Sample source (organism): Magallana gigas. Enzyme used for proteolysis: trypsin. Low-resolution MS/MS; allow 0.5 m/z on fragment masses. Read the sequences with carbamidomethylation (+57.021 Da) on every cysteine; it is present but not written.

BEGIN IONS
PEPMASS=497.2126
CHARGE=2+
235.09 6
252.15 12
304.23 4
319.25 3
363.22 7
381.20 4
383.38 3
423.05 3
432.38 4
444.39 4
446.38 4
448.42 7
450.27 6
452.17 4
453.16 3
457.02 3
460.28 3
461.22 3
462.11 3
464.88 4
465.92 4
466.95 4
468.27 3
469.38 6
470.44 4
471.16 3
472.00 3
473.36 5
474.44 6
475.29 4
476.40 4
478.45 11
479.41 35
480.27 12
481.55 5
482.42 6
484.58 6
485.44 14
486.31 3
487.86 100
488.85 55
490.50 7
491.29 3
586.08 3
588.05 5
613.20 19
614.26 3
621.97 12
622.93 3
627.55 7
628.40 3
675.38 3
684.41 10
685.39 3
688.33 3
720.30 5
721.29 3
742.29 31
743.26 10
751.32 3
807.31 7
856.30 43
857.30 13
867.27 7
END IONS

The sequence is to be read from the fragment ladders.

Given a precursor m/z of 497.2126 and a charge of 2+, the neutral mass equals 992.411 Da.

y series, C-terminal residue first, counted from water plus a proton (19.018):
y(n) 319.25: +300.23 = perhaps H + Y, or N + W (order unknown)
y(n) 450.27: +131.02 = M
y(n) 613.20: +162.93 = Y
y(n) 742.29: +129.09 = E
y(n) 856.30: +114.01 = N
Delta mass, final y ion to intact peptide (MH+): 137.12 = H

Here is the b series, read from the N-terminus and starting from a proton (1.007):
b2 252.15: +251.14 = perhaps H + N (order unknown)
b3 381.20: +129.05 = E

That gives HNEYM<300.23>; these steps do not settle the rest.

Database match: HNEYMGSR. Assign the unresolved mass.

GSR weighs 300.155, for the gap of 300.23.
Whole peptide: calculated 992.413 Da, measured 992.411.

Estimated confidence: 0.99
What each peak is:
- 319.25: y3
- 450.27: y4
- 613.20: y5
- 742.29: y6
- 856.30: y7
- 252.15: b2
- 381.20: b3
- 235.09: b2-NH3
- 487.86: p-H2O 2+
- 614.26: y5 isotope
- 743.26: y6 isotope
- 857.30: y7 isotope